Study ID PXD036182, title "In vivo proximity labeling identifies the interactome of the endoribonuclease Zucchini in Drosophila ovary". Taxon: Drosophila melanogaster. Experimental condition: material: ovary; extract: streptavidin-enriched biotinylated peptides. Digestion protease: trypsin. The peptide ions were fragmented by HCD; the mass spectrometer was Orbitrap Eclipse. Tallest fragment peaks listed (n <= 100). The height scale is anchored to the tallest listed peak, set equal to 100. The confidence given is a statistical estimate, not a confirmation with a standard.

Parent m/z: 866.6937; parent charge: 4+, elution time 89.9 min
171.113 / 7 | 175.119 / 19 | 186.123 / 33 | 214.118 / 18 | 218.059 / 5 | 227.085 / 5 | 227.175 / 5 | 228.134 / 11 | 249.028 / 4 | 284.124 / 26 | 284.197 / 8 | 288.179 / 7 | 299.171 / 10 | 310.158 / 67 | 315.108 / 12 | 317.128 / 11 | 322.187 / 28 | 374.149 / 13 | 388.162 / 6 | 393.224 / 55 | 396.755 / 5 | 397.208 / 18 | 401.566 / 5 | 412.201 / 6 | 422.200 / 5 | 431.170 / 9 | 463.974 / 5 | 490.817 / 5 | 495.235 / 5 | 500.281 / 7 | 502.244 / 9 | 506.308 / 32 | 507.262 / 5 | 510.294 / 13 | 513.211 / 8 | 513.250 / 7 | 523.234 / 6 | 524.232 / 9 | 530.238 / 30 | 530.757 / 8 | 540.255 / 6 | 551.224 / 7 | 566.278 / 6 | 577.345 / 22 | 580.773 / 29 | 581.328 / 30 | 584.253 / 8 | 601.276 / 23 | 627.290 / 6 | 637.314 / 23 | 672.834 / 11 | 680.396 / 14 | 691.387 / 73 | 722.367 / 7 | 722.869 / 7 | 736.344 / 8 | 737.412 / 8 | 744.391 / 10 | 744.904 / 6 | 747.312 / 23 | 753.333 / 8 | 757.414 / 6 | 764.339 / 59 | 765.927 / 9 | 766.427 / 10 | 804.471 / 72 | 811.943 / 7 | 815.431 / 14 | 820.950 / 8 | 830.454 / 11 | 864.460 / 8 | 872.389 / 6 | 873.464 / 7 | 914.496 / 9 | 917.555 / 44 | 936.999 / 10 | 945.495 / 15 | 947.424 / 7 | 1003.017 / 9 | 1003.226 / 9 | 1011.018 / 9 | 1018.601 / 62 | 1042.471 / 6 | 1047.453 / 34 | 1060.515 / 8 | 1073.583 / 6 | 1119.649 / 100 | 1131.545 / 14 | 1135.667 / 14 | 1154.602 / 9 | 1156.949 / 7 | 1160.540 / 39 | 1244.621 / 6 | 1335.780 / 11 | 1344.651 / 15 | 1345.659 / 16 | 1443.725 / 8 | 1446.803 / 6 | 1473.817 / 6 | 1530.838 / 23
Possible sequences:
1. NVC(+57.02)GVAYPGELLAVMGSSGAGK(+226.08)TTLLNALAFR - 0.90
PTMs: carbamidomethylation on C3 and biotinylation on K22 | Chemical formula: C152H247N41O45S3 | Theoretical neutral mass: 3462.7462 Da | Precursor mass error: -0.1 ppm | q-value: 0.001 | Precursor neutral mass: 3462.746 Da | Residues whose order the peaks leave open: N1-V2, P8-E10, L12-A13, G16-S17, S18-A20
Peak identities: 175.119 is y1 | 322.187 is y2 | 393.224 is y3 | 506.308 is y4 | 577.345 is y5 | 691.387 is y6 | 804.471 is y7 | 917.555 is y8 | 1018.601 is y9 | 1119.649 is y10 | 1473.817 is y11 | 737.412 is y11++ | 1530.838 is y12 | 765.927 is y12++ | 873.464 is y15++ | 945.495 is y17++ | 1011.018 is y18++ | 214.118 is b2 | 374.149 is b3 | 431.170 is b4 | 530.238 is b5 | 601.276 is b6 | 764.339 is b7 | 1047.453 is b10 | 1160.540 is b11 | 1344.651 is b13 | 1443.725 is b14 | 757.414 is y12-NH3++ | 820.950 is y14-H2O++ | 864.460 is y15-H2O++ | 513.211 is b5-NH3 | 584.253 is b6-NH3 | 747.312 is b7-NH3 | 186.123 is a2 | 502.244 is a5 | 736.344 is a7 | 171.113 is int. VA | 218.059 is int. C(+57.02)G | 227.175 is int. LL | 228.134 is int. LN | 284.124 is int. PGE | 284.197 is int. LAV | 299.171 is int. LNA | 317.128 is int. VC(+57.02)G | 388.162 is int. C(+57.02)GVA | 397.208 is int. PGEL | 412.201 is int. GK(+226.08) | 495.235 is int. GK(+226.08)T-H2O | 510.294 is int. PGELL | 513.250 is int. GK(+226.08)T | 540.255 is int. GAGK(+226.08) | 581.328 is int. PGELLA | 766.427 is y12++ M+1 | 1345.659 is b13 M+1